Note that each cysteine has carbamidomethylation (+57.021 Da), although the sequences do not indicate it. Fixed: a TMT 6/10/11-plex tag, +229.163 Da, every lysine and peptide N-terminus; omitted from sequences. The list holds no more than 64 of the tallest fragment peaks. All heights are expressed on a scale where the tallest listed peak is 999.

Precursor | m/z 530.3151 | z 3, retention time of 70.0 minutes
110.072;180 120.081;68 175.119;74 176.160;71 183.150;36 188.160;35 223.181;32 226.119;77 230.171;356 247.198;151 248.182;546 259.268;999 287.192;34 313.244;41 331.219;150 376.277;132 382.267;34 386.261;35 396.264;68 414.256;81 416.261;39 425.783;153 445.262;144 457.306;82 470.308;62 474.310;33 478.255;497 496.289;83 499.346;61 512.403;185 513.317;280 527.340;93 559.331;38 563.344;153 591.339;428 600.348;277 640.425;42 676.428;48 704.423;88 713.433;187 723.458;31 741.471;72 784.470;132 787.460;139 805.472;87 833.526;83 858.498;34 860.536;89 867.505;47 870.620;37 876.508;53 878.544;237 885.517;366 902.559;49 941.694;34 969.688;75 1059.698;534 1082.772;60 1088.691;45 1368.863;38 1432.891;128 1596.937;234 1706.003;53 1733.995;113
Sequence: TM[+15.9949]LITALSPQIR 99%
PTMs: oxidation on M2
Chemical formula: C67[13C]4H126N17[15N]O20S
Calculated monoisotopic mass: 1587.9221 Da
Mass error: +0.9 ppm
Explained intensity: 43%
Bond coverage: 10 of 11
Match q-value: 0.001
Protein: Uncharacterized protein YhcM (yhcM, P54597)
Cleavage: one end was not made by the enzyme
Annotation: 175.119 -> y1, 230.171 -> whole tag, 331.219 -> b1, 414.256 -> b2-CH4SO, 416.261 -> y3, 478.255 -> b2, 496.289 -> y4-NH3, 513.317 -> y4, 527.340 -> b3-CH4SO, 563.344 -> a3, 591.339 -> b3, 600.348 -> y5, 640.425 -> b4-CH4SO, 676.428 -> a4, 704.423 -> b4, 713.433 -> y6, 741.471 -> b5-CH4SO, 784.470 -> y7, 787.460 -> b5-H2O, 805.472 -> b5, 858.498 -> b6-H2O, 867.505 -> y8-H2O, 876.508 -> b6, 885.517 -> y8

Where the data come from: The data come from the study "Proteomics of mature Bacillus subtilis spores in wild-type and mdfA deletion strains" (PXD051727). Sample source (organism): Bacillus subtilis PY79. Recorded for this sample: strain: PY79; material: mature spores; extract: high pH reversed-phase peptide fraction; fraction: 8. The sample was digested using trypsin. Instrument for these spectra: Orbitrap Fusion.